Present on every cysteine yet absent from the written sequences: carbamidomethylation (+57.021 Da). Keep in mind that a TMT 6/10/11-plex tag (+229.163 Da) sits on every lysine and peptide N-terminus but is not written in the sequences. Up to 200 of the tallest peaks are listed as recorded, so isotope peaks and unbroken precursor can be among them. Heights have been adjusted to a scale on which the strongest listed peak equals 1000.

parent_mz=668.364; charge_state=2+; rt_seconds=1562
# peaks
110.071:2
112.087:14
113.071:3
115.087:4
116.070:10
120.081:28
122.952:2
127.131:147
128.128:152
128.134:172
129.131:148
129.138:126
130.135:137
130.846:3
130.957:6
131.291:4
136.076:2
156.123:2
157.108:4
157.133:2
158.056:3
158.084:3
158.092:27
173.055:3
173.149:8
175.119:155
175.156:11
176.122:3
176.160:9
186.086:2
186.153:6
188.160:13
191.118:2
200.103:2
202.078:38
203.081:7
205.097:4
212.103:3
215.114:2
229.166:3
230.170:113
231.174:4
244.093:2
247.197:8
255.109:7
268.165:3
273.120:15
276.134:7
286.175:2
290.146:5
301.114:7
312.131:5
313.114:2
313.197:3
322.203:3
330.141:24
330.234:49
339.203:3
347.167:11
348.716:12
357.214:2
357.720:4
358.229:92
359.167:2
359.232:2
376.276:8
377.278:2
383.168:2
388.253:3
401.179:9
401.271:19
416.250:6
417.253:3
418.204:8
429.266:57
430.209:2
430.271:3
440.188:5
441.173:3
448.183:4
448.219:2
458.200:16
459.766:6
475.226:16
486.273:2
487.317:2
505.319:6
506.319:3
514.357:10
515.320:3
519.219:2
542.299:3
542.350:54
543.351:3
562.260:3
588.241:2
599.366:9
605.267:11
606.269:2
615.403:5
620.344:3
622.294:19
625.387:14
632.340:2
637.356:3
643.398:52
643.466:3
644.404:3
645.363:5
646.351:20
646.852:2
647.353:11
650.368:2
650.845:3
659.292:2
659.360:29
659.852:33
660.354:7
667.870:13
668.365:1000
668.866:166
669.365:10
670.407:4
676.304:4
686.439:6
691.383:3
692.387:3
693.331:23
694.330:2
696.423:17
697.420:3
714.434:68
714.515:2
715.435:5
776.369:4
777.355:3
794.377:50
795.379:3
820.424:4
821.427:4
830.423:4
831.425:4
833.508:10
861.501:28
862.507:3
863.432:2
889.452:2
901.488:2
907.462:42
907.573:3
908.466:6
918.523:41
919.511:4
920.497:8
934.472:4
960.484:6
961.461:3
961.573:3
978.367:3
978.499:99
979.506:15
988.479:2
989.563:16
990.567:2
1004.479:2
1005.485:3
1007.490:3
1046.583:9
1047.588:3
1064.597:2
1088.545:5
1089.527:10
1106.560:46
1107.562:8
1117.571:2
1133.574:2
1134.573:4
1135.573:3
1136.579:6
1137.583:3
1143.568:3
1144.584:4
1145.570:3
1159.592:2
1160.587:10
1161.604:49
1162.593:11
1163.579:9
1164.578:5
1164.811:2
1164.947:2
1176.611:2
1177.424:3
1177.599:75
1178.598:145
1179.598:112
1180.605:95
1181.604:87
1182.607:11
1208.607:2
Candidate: QALTAFGAGDR (0.99)
Molecular formula: C55[13C]4H95N16[15N]O18 | Monoisotopic mass: 1334.7146 Da | Explained intensity: 76% | Cleavages seen: 10 of 10 | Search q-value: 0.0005 | Residues whose order the peaks leave open: none
Peak identities: 175.119 y1, 290.146 y2, 347.167 y3, 418.204 y4, 475.226 y5, 622.294 y6, 693.331 y7, 794.377 y8, 907.462 y9, 978.499 y10, 358.229 b1, 429.266 b2, 542.350 b3, 643.398 b4, 714.434 b5, 861.501 b6, 918.523 b7, 989.563 b8, 1046.583 b9, 1161.604 b10, 157.108 y1-H2O, 158.092 y1-NH3, 273.120 y2-NH3, 330.141 y3-NH3, 401.179 y4-NH3, 458.200 y5-NH3, 605.267 y6-NH3, 676.304 y7-NH3, 776.369 y8-H2O, 777.355 y8-NH3, 889.452 y9-H2O, 960.484 y10-H2O, 625.387 b4-H2O, 696.423 b5-H2O, 1144.584 b10-NH3, 330.234 a1, 401.271 a2, 514.357 a3, 615.403 a4, 686.439 a5, 833.508 a6, 659.360 precursor-H2O²⁺, 659.852 precursor-NH3²⁺, 668.365 precursor²⁺, 173.055 int(GD), 186.086 int(GAG), 205.097 int(FG), 244.093 int(AGD), 268.165 int(ALT-H2O), 276.134 int(AFG), 286.175 int(ALT), 301.114 int(GAGD), 357.214 int(ALTA), 112.087 imm R-NH3, 120.081 imm F, 230.170 whole tag, 127.131 reporter, 128.128 reporter, 128.134 reporter, 129.131 reporter, 129.138 reporter, 130.135 reporter, 176.122 y1 M+1, 231.174 whole tag M+1, 359.232 b1 M+1, 430.271 b2 M+1, 543.351 b3 M+1, 606.269 y6-NH3 M+1, 644.404 b4 M+1, 660.354 precursor-NH3²⁺ M+1, 668.866 precursor²⁺ M+1, 669.365 precursor²⁺ M+2, 694.330 y7 M+1, 697.420 b5-H2O M+1, 715.435 b5 M+1, 795.379 y8 M+1, 862.507 b6 M+1, 908.466 y9 M+1, 979.506 y10 M+1, 990.567 b8 M+1, 1047.588 b9 M+1

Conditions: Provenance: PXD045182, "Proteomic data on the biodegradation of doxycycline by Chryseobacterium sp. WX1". Source organism: Chryseobacterium sp. P567. The sample: strain: WX1; material: cells; time: 24 h; medium: doxycycline degradation medium. The protease here was trypsin. Acquired on Orbitrap Exploris 480 with HCD.